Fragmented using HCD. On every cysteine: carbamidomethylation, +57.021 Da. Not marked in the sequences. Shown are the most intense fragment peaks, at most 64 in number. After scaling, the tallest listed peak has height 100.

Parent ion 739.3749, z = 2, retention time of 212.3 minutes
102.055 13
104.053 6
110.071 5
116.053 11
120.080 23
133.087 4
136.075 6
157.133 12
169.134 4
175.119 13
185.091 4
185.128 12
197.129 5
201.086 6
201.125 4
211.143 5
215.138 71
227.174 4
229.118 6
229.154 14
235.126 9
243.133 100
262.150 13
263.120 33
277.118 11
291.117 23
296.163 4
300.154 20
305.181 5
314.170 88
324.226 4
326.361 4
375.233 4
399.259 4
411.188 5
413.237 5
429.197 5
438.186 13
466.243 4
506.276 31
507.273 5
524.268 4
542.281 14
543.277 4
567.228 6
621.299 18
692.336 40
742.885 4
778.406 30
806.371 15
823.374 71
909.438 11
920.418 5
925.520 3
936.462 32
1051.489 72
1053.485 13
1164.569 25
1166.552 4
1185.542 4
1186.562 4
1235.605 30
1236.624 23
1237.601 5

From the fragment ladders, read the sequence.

The precursor m/z of 739.3749 at charge 2+ translates to a neutral mass of 1476.735 Da.

Series: y; read from: C-terminus; start: water plus a proton (19.018):
y1 175.119: +156.101 = R
y2 262.150: +87.031 = S
y3 375.233: +113.083 = L/I
y4 506.276: +131.043 = M
y5 621.299: +115.023 = D
y6 692.336: +71.037 = A
y7 823.374: +131.038 = M
y8 936.462: +113.088 = L/I
y9 1051.489: +115.027 = D
y10 1164.569: +113.080 = L/I
y11 1235.605: +71.036 = A
Gap between the last y ion and the whole peptide (MH+): 242.14 = tentatively E + L/I, or K + N, order unknown

Start at 1.007 (a proton) and follow the b series from the N-terminus:
b2 243.133: +242.126 = tentatively E + L/I, or K + N, order unknown
b3 314.170: +71.037 = A
b5 542.281: +228.111 = tentatively D + L/I, or E + V, or M + P, order unknown

Result: [242.126]ALDLMADMLSR, incomplete where a mass is shown. I and L are not distinguished.

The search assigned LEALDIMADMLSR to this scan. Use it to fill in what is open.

242.126: LE, 242.127 by calculation
Total: 1476.732 Da calculated, 1476.735 Da from the precursor.

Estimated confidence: almost certain
Fragment matches: 175.12 y1, 262.15 y2, 375.23 y3, 506.28 y4, 621.30 y5, 692.34 y6, 823.37 y7, 936.46 y8, 1051.49 y9, 1164.57 y10, 1235.61 y11, 243.13 b2, 314.17 b3, 542.28 b5, 296.16 b3-H2O, 524.27 b5-H2O, 215.14 a2, 157.13 internal-AL-CO, 185.13 internal-AL, 201.09 internal-EA, 229.12 internal-LD, 300.15 internal-ALD, 413.24 internal-ALDI, 429.20 internal-EALD, 102.06 imm E, 104.05 imm M